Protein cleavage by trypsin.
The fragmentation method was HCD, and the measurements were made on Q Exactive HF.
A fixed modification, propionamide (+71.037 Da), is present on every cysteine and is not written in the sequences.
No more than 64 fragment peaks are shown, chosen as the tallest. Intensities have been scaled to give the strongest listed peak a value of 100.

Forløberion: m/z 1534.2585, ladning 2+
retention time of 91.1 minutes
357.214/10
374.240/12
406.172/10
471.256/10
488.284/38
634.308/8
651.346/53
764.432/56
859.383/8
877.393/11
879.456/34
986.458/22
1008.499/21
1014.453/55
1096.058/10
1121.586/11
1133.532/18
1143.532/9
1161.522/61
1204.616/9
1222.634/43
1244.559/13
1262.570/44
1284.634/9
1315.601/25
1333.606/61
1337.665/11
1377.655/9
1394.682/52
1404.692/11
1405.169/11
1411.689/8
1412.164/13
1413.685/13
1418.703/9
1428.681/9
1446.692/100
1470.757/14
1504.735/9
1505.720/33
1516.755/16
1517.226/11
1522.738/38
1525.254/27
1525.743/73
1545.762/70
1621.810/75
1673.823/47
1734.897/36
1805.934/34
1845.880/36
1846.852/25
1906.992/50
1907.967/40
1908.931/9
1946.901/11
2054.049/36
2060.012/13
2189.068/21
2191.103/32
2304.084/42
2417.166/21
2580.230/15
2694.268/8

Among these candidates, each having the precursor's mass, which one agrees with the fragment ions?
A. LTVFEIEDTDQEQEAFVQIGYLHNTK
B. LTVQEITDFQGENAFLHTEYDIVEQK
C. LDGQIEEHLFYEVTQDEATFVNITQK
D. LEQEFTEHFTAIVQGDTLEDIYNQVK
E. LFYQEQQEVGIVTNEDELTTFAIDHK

Candidate D. Number of matched b and y ions: 1 for A, 1 for B, 0 for C, 35 for D and 1 for E.

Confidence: near certain, 99%
Peaks accounted for: 1446.692 -> b12 | 1621.810 -> y14 | 1525.743 -> precursor-NH3(2+) | 1545.762 -> b13 | 1333.606 -> b11 | 1161.522 -> b9 | 764.432 -> y6 | 1014.453 -> b8 | 651.346 -> y5 | 1394.682 -> y12 | 1906.992 -> y17 | 1673.823 -> b14 | 1262.570 -> b10 | 1222.634 -> y10 | 2304.084 -> b20 | 1522.738 -> y13 | 488.284 -> y4 | 1734.897 -> y15 | 1845.880 -> b16 | 2054.049 -> y18 | 879.456 -> y7 | 1805.934 -> y16 | 1505.720 -> y13-NH3 | 2191.103 -> y19 | 1525.254 -> precursor-H2O(2+) | 1315.601 -> b11-H2O | 986.458 -> a8 | 1008.499 -> y8 | 2417.166 -> b21 | 2189.068 -> b19 | 1133.532 -> a9 | 2580.230 -> b22 | 2060.012 -> b18 | 1244.559 -> b10-H2O | 374.240 -> y3 | 1404.692 -> y24-NH3(2+) | 1946.901 -> b17 | 1337.665 -> y11 | 877.393 -> b7 | 1121.586 -> y9 | 357.214 -> y3-NH3 | 471.256 -> y4-NH3 | 1096.058 -> y19(2+) | 406.172 -> internal YNQ | 1418.703 -> a12 | 1428.681 -> b12-H2O | 1204.616 -> y10-H2O | 1377.655 -> y12-NH3 | 1284.634 -> y22(2+) | 1504.735 -> y13-H2O | 859.383 -> b7-H2O | 2694.268 -> b23